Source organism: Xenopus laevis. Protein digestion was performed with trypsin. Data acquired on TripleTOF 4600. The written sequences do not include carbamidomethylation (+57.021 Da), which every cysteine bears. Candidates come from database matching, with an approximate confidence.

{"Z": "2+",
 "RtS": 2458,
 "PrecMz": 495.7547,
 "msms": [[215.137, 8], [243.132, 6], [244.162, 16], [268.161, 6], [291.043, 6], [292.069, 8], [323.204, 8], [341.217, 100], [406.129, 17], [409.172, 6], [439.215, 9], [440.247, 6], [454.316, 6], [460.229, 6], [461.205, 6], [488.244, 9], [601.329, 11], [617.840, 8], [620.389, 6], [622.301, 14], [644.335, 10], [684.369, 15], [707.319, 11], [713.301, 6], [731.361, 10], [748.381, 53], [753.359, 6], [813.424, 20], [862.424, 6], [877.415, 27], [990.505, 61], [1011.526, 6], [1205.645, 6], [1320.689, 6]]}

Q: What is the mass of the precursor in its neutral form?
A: A neutral mass of 989.495 Da follows from (m/z − 1.00728) × 2.

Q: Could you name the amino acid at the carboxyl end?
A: K, lysine.

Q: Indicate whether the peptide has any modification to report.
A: Yes. What should be reported: oxidation on M3 and oxidation on M4.

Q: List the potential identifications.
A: IEM(ox)M(ox)LPPK - confident

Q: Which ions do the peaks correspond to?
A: 244.162 is y2, 341.217 is y3, 601.329 is y5, 748.381 is y6, 877.415 is y7, 439.215 is y7^2+, 243.132 is b2, 684.369 is y6-64, 215.137 is a2

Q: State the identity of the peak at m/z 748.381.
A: The peak at m/z 748.381 is y6: the last 6 residues (MMLPPK), charge 1+.

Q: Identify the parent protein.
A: Mitochondrial pyruvate carrier (mpc2.S, Q7ZY14), residues 18 to 25 (not unique: other genes encoding it, 1).

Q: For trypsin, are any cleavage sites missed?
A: Zero missed sites.

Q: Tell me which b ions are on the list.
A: b2.